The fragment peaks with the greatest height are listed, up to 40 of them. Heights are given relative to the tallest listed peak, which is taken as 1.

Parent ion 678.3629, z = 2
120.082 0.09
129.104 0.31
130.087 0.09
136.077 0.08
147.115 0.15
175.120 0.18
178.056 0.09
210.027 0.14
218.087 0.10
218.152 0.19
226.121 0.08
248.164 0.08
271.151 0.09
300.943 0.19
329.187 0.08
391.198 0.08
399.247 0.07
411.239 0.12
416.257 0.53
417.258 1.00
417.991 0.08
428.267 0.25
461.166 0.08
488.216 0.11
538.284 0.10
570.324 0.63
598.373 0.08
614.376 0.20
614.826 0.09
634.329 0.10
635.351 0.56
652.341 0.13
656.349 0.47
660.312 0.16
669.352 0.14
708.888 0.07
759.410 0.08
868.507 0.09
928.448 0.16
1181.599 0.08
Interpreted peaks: 175.120 -> y1; 428.267 -> y4; 598.373 -> y6; 868.507 -> y9; 570.324 -> y11^2+; 488.216 -> b4; 928.448 -> b9; 1181.599 -> b12; 411.239 -> y4-17; 669.352 -> p-18^2+
Putative peptide: TDRDGNVAVPVGR (90%)
Elemental formula: C55H94N20O20
Intensity explained: 25%
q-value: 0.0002

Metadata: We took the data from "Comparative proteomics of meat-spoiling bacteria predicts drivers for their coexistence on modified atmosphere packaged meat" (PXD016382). Conditions of this sample: material: bacterial cells; medium: meat simulation medium; time: exponential growth phase. The proteins were cleaved with trypsin. Instrument used: Q Exactive HF-X. Fragmentation used: HCD.